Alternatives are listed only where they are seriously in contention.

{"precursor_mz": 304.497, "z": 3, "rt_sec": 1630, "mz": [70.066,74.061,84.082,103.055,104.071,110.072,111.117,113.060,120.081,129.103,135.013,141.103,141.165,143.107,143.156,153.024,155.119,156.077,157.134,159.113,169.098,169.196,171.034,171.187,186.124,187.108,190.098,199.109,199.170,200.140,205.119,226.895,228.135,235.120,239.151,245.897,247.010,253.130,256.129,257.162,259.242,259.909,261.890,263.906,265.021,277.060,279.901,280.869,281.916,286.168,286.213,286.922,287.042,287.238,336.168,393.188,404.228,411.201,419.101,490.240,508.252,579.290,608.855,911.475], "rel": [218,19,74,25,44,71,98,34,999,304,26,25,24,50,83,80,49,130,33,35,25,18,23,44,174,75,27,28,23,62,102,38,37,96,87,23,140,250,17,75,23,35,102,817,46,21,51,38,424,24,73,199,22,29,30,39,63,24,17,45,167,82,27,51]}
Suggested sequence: FGKAPGTPH
Posterior probability: 99%
Calculated mass: 910.4661 Da | Share of listed intensity explained: 39% | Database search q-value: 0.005 | Measured neutral mass: 910.469 Da | Stretches of unproven order: F1-K3, G6-T7
Labelled peaks: 70.066 (imm(P)); 74.061 (imm(T)); 84.082 (imm(K-NH3)); 110.072 (imm(H)); 120.081 (imm(F)); 156.077 (y1+); 235.120 (y2-H2O+); 253.130 (y2+); 256.129 (PGT internal); 257.162 (GKA internal); 336.168 (y3-H2O+); 393.188 (y4-H2O+); 404.228 (b4+); 411.201 (y4+); 490.240 (y5-H2O+); 508.252 (y5+); 579.290 (y6+); 911.475 (precursor+)

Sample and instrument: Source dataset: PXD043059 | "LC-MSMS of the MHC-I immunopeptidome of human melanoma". Source species: Homo sapiens. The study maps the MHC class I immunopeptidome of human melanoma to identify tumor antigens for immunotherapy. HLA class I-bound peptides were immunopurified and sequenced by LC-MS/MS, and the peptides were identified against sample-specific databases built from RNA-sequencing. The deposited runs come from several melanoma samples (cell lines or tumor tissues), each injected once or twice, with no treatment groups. Sample details: extract: MHC class I immunoprecipitated peptides. Digestion enzyme: none used. The instrument used was orbitrap.